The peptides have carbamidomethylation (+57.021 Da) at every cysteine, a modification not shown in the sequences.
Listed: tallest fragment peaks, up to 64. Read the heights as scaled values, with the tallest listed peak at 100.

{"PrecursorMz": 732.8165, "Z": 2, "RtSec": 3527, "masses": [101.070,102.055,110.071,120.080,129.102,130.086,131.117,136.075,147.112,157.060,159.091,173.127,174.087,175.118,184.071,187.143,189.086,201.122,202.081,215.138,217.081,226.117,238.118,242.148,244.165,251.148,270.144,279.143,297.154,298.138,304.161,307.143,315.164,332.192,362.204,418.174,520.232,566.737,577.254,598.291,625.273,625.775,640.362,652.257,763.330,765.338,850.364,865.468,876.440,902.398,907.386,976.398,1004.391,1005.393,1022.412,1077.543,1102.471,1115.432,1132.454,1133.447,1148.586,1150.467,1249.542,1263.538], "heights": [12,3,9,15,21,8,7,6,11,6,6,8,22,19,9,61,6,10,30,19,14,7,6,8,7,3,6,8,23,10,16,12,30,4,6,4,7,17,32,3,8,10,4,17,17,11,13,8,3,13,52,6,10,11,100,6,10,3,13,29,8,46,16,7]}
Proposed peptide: NSLQN(deam)GSWGSEER, probability 99%
Chemical formula: C59H89N19O25; Theoretical neutral mass: 1463.6277 Da; Mass error: -6.3 ppm; Protein match: Galectin (MEDL_52989, A0A8S3UEL1); Residues: 73-85; Taxon: Mytilus edulis
Matched peaks: 1022.41 = y9 | 907.39 = y8 | 1150.47 = y10 | 577.25 = y5 | 315.16 = b3 | 202.08 = b2 | 1133.45 = y10-NH3 | 297.15 = b3-H2O | 174.09 = a2 | 175.12 = y1 | 763.33 = y6 | 566.74 = y10-H2O++ | 304.16 = y2 | 217.08 = internal SE | 1132.45 = y10-H2O | 850.36 = y7 | 101.07 = Q immonium | 1005.39 = y9-NH3 | 201.12 = internal SL | 298.14 = b3-NH3 | 1004.39 = y9-H2O | 184.07 = b2-H2O | 173.13 = internal SL-CO | 242.15 = internal LQ | 1263.54 = y11 | 520.23 = y4 | 189.09 = internal SE-CO | 159.09 = W immonium | 102.06 = E immonium

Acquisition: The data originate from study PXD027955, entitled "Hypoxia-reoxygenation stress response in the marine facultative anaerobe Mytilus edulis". Origin (species): Mytilus edulis. The protease here was trypsin. Data were collected on Q Exactive.